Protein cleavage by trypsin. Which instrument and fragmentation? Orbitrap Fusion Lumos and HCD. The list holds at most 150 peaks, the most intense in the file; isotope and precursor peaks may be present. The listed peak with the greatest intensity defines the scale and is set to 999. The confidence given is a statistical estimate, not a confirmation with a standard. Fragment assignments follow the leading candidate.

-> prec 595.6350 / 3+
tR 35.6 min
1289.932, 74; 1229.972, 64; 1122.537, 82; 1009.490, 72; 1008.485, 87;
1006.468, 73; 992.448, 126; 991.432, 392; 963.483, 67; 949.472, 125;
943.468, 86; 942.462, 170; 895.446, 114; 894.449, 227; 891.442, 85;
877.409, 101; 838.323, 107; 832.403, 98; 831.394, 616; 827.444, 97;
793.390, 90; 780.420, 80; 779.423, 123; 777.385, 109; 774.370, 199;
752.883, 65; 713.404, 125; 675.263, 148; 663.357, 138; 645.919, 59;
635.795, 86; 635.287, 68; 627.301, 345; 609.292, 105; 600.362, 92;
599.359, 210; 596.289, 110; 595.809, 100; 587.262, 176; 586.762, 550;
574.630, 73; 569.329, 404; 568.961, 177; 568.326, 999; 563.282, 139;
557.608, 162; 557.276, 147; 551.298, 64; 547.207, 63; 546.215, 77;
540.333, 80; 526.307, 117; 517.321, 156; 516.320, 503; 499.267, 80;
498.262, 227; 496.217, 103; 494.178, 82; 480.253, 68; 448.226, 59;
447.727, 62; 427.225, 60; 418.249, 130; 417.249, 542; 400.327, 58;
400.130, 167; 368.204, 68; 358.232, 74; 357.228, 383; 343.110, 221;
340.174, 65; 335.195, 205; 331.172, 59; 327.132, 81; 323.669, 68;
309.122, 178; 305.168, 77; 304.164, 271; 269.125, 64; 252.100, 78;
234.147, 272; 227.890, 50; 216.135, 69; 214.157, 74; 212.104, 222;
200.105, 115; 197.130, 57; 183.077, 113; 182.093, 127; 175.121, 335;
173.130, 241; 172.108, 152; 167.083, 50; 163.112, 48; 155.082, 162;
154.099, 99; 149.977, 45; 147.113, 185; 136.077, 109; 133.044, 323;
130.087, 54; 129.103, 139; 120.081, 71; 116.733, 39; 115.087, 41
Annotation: {"173.130": "a2", "175.121": "y1", "304.164": "y2", "305.168": "y2 isotope", "323.669": "y5-NH3²⁺", "327.132": "int. PND", "357.228": "b3", "358.232": "b3 isotope", "368.204": "int. RPN", "417.249": "y3", "418.249": "y3 isotope", "447.727": "b8²⁺", "448.226": "b8²⁺ isotope", "516.320": "y4", "517.321": "y4 isotope", "540.333": "a5", "551.298": "b5-NH3", "568.326": "b5", "569.329": "b5 isotope", "599.359": "y5-CH4SO", "600.362": "y5-CH4SO isotope", "609.292": "y10²⁺", "635.287": "b11²⁺", "663.357": "y5", "713.404": "y6-CH4SO", "777.385": "y6", "779.423": "b7", "780.420": "b7 isotope", "827.444": "y7-CH4SO", "877.409": "b8-NH3", "891.442": "y7", "894.449": "b8", "895.446": "b8 isotope", "1006.468": "y8", "1008.485": "b9", "1009.490": "b9 isotope", "1122.537": "b10"}
Peptide: SLRPNPNDNNM(+15.99)VIER, probability 0.99
Mods: oxidation on M11; Theoretical neutral mass: 1783.8635 Da; Bonds covered: 10 of 14; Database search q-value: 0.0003